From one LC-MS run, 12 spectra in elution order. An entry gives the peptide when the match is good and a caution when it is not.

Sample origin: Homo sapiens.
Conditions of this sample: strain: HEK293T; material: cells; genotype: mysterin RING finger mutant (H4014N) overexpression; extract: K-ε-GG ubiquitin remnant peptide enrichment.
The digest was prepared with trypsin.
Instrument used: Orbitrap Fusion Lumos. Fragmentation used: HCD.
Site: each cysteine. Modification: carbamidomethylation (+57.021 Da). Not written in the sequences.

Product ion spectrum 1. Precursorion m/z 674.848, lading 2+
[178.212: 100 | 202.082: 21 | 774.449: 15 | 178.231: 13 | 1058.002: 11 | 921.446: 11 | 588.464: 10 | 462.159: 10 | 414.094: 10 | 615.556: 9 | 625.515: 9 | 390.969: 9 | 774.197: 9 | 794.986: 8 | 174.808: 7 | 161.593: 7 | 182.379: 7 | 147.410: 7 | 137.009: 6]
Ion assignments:
- 202.082: b2
- 462.159: b4
- 774.449: y6
Rank 1: SNEMITNLGK(+114.04)K (0.75); SNEMITNLGKK(+114.04) (0.10)
Positional isomers that this scan does not fully resolve.

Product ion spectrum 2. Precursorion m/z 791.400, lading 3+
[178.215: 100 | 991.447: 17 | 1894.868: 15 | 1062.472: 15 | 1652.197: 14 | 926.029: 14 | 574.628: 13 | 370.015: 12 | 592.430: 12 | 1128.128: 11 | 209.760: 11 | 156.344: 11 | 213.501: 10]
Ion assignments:
- 991.447: y8
- 1062.472: y9
Rank 1: TLSGHTAK(+114.04)ITSVAWSPHHDGR (0.60)

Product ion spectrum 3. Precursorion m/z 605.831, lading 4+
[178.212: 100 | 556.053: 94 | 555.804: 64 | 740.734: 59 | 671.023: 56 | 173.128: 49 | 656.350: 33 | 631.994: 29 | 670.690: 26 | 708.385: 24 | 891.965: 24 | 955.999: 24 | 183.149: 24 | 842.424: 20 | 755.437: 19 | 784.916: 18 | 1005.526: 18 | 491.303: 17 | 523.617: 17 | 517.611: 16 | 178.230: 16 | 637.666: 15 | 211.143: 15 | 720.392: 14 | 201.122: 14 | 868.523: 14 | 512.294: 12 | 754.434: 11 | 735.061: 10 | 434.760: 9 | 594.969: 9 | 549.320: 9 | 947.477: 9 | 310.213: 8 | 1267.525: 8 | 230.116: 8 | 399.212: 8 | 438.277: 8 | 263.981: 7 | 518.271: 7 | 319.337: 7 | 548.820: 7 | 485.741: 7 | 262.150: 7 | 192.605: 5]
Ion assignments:
- 173.128: a2
- 201.122: b2
- 310.213: int PLV
- 399.212: y3-H2O
- 523.617: y12³⁺
- 555.804: y18⁴⁺
- 556.053: y18⁴⁺ M+1
- 594.969: y14³⁺
- 637.666: y15³⁺
- 656.350: y10²⁺
- 670.690: y16³⁺
- 671.023: y16³⁺ M+1
- 708.385: y17³⁺
- 720.392: y11²⁺
- 740.734: y18³⁺
- 784.916: y12²⁺
- 842.424: y13²⁺
- 891.965: y14²⁺
- 947.477: y15-NH3²⁺
- 955.999: y15²⁺
- 1005.526: y16²⁺
Rank 1: SLPLVQVDEKGEK(+114.04)VRPNQNR (0.75); SLPLVQVDEK(+114.04)GEKVRPNQNR (0.10)
Positional isomers that this scan does not fully resolve.

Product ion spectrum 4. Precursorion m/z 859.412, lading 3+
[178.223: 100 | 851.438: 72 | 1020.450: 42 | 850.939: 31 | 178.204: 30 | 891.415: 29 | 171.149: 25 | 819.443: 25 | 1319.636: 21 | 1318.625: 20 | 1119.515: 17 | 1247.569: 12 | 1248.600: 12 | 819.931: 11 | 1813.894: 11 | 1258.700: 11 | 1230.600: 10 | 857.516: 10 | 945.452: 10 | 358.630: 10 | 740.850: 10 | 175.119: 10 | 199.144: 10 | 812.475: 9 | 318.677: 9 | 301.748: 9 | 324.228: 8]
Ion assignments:
- 171.149: a2
- 175.119: y1
- 199.144: b2
- 891.415: y7
- 1020.450: y8
- 1119.515: y9
- 1247.569: y10
- 1318.625: y11
- 1319.636: y11 M+1
Rank 1: VVDQACTLEK(+114.04)AQVESCQLNNR (0.90)
Mods: a diglycine remnant of ubiquitin on K10
Elemental formula: C103H174N34O39S2
Theoretical neutral mass: 2575.2119 Da

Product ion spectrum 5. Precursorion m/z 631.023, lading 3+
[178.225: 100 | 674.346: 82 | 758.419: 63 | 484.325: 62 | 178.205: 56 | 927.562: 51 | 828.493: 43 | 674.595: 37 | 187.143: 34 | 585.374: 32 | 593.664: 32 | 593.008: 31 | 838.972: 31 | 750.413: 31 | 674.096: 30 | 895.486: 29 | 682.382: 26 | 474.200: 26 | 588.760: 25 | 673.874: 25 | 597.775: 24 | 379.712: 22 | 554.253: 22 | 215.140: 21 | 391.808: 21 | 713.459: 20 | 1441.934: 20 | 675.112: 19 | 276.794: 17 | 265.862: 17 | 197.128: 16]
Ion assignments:
- 187.143: a2
- 197.128: b2-H2O
- 215.140: b2
- 379.712: y6²⁺
- 673.874: y11-NH3²⁺
- 682.382: y11²⁺
- 758.419: y6
- 838.972: y13²⁺
- 895.486: y7
Rank 1: LTAK(+114.04)QVLQHPWVTQK (0.90)
Mods: a diglycine remnant of ubiquitin on K4
Elemental formula: C86H139N25O23
Theoretical neutral mass: 1890.0476 Da

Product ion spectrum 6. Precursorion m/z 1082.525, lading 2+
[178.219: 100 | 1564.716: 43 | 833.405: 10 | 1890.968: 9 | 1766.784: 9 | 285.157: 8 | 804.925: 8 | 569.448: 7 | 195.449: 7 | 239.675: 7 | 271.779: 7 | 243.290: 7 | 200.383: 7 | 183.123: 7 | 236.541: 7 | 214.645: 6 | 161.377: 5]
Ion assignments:
- 285.157: b3
- 1564.716: y13
- 1766.784: y15
Rank 1: GLNLTTPGESDGFCANK(+114.04)LR (0.60)

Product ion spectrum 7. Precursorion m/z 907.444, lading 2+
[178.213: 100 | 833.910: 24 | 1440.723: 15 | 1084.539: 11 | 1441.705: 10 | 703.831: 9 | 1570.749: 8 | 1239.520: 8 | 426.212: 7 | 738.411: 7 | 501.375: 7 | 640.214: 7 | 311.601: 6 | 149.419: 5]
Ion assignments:
- 738.411: y6
- 833.910: y14²⁺
- 1084.539: y9
- 1440.723: y12
Rank 1: FPEGGK(+114.04)MSQYLDSLK (0.90)
Mods: a diglycine remnant of ubiquitin on K6
Elemental formula: C80H124N20O26S
Theoretical neutral mass: 1812.8716 Da

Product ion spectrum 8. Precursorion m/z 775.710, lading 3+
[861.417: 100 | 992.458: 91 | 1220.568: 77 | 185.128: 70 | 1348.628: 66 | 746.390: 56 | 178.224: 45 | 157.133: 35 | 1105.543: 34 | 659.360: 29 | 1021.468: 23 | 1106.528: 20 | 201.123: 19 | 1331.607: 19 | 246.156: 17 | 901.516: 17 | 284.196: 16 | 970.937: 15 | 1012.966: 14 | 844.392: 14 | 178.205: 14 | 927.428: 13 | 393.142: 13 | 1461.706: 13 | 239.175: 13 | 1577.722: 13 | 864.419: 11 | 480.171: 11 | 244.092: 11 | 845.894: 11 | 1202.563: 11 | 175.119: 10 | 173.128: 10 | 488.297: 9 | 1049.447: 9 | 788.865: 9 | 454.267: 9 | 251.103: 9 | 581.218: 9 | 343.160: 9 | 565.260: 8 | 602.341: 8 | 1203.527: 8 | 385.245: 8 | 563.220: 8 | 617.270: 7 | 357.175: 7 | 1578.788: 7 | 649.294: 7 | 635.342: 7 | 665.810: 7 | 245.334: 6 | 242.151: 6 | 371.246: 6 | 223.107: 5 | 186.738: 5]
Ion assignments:
- 157.133: a2
- 173.128: int VT-CO
- 175.119: y1
- 185.128: b2
- 201.123: int VT
- 223.107: int SY-CO
- 242.151: int IQ
- 244.092: int QD
- 246.156: y2
- 251.103: int SY
- 284.196: b3
- 343.160: int NDI
- 357.175: int DIQ
- 385.245: b4
- 393.142: int YND
- 454.267: b5-H2O
- 480.171: int SYND
- 488.297: y3
- 602.341: y4
- 635.342: b6
- 659.360: y5
- 665.810: y11-H2O²⁺
- 746.390: y6
- 788.865: y13²⁺
- 844.392: y7-NH3
- 845.894: y14²⁺
- 861.417: y7
- 864.419: b8
- 927.428: y15²⁺
- 970.937: y16²⁺
- 992.458: y8
- 1012.966: y17-NH3²⁺
- 1021.468: y17²⁺
- 1105.543: b10
- 1106.528: y19²⁺
- 1202.563: b11-H2O
- 1203.527: y10-NH3
- 1220.568: b11
- 1331.607: y11-NH3
- 1348.628: y11
- 1461.706: y12
Rank 1: LAVTSYNDIQDLMDSGNK(+114.04)AR (0.99)
Mods: a diglycine remnant of ubiquitin on K18
Elemental formula: C96H157N29O36S
Theoretical neutral mass: 2324.1067 Da

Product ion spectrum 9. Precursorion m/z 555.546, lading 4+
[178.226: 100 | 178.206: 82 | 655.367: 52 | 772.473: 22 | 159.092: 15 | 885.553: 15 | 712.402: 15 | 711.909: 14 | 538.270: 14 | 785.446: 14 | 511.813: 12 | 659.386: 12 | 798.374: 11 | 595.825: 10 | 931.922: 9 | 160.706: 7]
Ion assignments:
- 159.092: W immonium
- 511.813: y7²⁺
- 655.367: y10²⁺
- 659.386: y4
- 711.909: y11²⁺
- 772.473: y5
- 785.446: y12²⁺
- 885.553: y6
Rank 1: VNSYWFITADHLIEK(+114.04)LR (0.90)
Mods: a diglycine remnant of ubiquitin on K15
Elemental formula: C103H155N27O28
Theoretical neutral mass: 2218.1535 Da

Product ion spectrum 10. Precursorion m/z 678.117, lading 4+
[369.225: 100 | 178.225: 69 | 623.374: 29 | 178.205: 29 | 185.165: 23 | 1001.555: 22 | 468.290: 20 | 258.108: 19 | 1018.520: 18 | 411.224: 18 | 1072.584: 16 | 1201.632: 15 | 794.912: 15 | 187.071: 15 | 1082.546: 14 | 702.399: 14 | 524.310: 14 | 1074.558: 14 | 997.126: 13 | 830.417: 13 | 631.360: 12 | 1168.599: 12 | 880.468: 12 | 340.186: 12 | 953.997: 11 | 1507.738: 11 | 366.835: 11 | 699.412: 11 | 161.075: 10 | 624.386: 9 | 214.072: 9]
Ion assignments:
- 185.165: a2
- 187.071: int DA
- 258.108: int AGE
- 340.186: int PLE
- 369.225: y3
- 411.224: int PLEA
- 468.290: y4
- 524.310: int PLEAL
- 623.374: b6
- 631.360: y5
- 702.399: y6
- 1001.555: y8
- 1072.584: y9
- 1201.632: y10
Rank 1: VLPLEALVTDAGEVTEAGK(+114.04)AYVPPR (0.90)
Mods: a diglycine remnant of ubiquitin on K19
Elemental formula: C121H197N31O39
Theoretical neutral mass: 2708.4385 Da

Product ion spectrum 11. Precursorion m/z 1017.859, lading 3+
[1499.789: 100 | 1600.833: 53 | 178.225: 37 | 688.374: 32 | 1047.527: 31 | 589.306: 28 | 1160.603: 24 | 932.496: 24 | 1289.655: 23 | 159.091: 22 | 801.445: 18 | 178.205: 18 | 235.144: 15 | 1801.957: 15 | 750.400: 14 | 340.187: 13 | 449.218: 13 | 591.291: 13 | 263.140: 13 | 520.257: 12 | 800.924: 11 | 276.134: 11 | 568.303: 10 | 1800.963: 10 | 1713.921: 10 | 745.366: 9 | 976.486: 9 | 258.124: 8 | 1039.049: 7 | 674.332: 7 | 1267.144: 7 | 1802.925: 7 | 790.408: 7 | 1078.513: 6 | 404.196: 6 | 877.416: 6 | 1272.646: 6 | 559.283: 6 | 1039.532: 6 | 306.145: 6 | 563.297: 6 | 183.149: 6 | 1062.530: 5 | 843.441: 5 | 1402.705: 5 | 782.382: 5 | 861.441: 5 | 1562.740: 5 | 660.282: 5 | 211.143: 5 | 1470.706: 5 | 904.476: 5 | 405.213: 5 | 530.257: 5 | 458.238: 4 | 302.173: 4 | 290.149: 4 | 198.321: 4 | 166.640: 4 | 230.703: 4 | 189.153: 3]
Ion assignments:
- 159.091: W immonium
- 183.149: int PI-CO
- 211.143: int PI
- 235.144: a2
- 258.124: int WA
- 263.140: b2
- 276.134: int FQ
- 290.149: y2
- 302.173: int SIT
- 340.187: int PIE
- 449.218: b3
- 458.238: y7-NH3²⁺
- 520.257: b4
- 563.297: a5
- 589.306: y4
- 591.291: b5
- 674.332: b6-H2O
- 688.374: y5
- 745.366: b7-H2O
- 750.400: y12²⁺
- 800.924: y13²⁺
- 877.416: b9
- 932.496: y7
- 976.486: b10
- 1047.527: y8
- 1160.603: y9
- 1289.655: y10
- 1499.789: y12
- 1600.833: y13
- 1713.921: y14
- 1800.963: y15
- 1801.957: y15 M+1
Rank 1: YVWAATAGGVFQSITPIEIDMIVGK(+114.04)DR (0.99)
Mods: a diglycine remnant of ubiquitin on K25
Elemental formula: C138H215N35O41S
Theoretical neutral mass: 3050.5535 Da

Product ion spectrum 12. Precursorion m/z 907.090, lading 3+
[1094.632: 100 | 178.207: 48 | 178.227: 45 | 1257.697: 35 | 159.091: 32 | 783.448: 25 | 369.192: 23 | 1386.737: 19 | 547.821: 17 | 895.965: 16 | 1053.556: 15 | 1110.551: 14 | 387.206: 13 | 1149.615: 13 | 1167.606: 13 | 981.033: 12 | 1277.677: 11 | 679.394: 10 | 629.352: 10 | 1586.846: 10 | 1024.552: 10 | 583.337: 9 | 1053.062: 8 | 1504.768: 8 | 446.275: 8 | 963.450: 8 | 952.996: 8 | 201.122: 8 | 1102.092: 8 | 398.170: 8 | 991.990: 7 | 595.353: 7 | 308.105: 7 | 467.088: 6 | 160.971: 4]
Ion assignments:
- 159.091: W immonium
- 308.105: b2
- 679.394: y5
- 1149.615: y9
- 1277.677: y11
Rank 1: FCEDWMQAFLNGAK(+114.04)GGNPFLFR (0.60)